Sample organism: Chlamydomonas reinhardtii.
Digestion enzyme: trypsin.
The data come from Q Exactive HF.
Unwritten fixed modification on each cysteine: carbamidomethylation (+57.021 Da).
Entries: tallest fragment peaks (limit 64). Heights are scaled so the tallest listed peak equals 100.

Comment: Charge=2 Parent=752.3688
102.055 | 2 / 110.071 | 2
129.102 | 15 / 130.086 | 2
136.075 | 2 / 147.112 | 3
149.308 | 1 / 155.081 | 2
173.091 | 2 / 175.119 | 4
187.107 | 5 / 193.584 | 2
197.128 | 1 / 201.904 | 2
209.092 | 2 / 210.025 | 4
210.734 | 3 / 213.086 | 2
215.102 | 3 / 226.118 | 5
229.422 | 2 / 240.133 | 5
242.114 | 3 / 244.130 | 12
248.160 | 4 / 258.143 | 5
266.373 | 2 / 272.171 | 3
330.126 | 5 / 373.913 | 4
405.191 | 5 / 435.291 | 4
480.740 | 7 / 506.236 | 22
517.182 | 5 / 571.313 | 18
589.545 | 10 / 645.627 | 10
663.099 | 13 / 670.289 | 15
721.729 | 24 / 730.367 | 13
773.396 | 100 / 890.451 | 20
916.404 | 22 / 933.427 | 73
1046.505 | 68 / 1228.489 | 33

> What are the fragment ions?
129.102 -> y1-H2O+, 130.086 -> y1-NH3+, 147.112 -> y1+, 155.081 -> internal-PG, 187.107 -> a2+, 215.102 -> b2+, 244.130 -> internal-DK, 330.126 -> b3+, 506.236 -> y4+, 571.313 -> b5+, 773.396 -> y7+, 916.404 -> y8-NH3+, 933.427 -> y8+, 1046.505 -> y9+

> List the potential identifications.
1) DVDKLCPGLCQAK | 0.99

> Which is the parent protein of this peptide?
Golgi apparatus protein 1 (CHLRE_12g512000v5, A0A2K3D2H8), residues 691 to 703.

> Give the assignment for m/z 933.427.
It is y8+ at m/z 933.427: the last 8 residues (CPGLCQAK), charge 1+.

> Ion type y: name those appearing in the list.
y1, y4, y7, y8 and y9.

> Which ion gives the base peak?
The peak at m/z 773.396 is assigned to y7+, which represents the last 7 residues (PGLCQAK), charge 1+.